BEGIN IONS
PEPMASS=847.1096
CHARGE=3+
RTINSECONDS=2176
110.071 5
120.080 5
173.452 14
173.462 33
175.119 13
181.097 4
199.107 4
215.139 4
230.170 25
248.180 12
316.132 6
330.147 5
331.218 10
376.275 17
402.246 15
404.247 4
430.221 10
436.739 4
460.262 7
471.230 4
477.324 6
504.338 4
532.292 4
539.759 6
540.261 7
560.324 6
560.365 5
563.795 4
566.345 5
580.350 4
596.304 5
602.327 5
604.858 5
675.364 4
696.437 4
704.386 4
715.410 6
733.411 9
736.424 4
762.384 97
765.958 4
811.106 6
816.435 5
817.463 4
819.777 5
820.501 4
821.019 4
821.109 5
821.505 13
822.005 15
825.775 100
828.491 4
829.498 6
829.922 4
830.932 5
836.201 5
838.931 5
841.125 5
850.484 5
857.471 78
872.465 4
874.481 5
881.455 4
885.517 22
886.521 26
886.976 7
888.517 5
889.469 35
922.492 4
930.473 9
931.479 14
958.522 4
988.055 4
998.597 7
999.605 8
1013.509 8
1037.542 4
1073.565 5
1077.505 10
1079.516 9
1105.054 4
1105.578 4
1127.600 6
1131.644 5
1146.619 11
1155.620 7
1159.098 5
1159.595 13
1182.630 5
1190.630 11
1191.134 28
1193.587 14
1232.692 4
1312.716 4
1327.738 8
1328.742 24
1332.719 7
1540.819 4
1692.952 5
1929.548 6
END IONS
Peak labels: nothing assigned
Proposed sequence: none found

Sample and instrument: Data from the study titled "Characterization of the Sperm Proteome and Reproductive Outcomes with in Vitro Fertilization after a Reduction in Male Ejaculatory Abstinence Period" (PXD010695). Sample: Homo sapiens. Conditions of this sample: material: sperm from semen; clinical group: normal. Protease used: trypsin. The measurements used Orbitrap Fusion as the mass spectrometer and HCD for fragmentation.